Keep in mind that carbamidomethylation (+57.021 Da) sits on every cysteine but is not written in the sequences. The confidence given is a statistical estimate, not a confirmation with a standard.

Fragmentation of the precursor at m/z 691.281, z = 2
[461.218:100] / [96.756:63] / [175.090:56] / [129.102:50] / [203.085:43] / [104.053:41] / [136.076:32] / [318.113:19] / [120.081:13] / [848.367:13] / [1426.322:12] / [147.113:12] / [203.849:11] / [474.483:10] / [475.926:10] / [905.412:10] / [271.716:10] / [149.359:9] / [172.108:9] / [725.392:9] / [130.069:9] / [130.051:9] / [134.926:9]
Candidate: MADSESWNPGCK, 90%
Intensity explained: 60% | Cleavages seen: 5 of 11 | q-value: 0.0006 | Source protein: N-acetyltransferase domain-containing protein (TRIADDRAFT_61619, B3SBH5) | Location: 1-12
Labelled peaks: {"y4": 461.218, "a2": 175.090, "y1-H2O": 129.102, "b2": 203.085, "M immonium": 104.053, "b3": 318.113, "y7": 848.367, "y1": 147.113}

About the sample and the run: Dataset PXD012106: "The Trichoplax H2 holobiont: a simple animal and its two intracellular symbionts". Sample from Trichoplax sp. H2. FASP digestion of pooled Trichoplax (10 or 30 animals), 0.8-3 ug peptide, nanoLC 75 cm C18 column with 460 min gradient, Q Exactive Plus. Experimental condition: material: whole animals. Digestion: trypsin. Spectra were acquired by HCD fragmentation.